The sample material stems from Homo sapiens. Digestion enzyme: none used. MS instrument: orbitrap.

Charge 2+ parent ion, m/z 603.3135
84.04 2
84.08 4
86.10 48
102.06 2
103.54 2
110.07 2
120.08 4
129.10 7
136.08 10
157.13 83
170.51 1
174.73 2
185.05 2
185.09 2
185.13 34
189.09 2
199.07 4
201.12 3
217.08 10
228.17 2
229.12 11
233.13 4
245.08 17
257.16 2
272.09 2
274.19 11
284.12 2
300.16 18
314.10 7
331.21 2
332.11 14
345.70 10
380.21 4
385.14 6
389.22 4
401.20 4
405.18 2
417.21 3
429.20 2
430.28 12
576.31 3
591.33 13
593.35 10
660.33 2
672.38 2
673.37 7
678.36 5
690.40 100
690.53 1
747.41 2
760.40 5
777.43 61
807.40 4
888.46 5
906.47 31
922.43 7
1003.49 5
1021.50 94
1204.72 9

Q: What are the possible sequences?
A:
* ALDESPYGVRV: 0.99

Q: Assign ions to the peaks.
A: Imm-E-H2O 84.04, Imm-L/I 86.10, Imm-E 102.06, Imm-Y 136.08, a2 157.13, SP internal 185.09, b2 185.13, ES-CO internal 189.09, ES-H2O internal 199.07, LD-CO internal 201.12, ES internal 217.08, LD internal 229.12, DE internal 245.08, y2-NH3 257.16, y2 274.19, b3 300.16, DES-H2O internal 314.10, DES internal 332.11, y6++ 345.70, y7-H2O++ 380.21, y7++ 389.22, a4 401.20, SPYG internal 405.18, PYGV internal 417.21, b4 429.20, y4 430.28, y5-NH3 576.31, y5 593.35, y6-NH3 673.37, y6 690.40, y7-NH3 760.40, y7 777.43, y8-H2O 888.46, y8 906.47, y9-H2O 1003.49, y9 1021.50

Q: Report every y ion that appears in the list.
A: y2, y4, y5, y6, y7, y8 and y9.

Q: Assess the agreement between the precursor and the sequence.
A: Compared with the calculated m/z (603.3117), the error amounts to +3.0 ppm.

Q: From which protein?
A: L-fucose dehydrogenase (HSD17B14, Q9BPX1), residues 169 to 179.

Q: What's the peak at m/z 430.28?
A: m/z 430.28: y4, the last 4 residues (GVRV), charge 1+.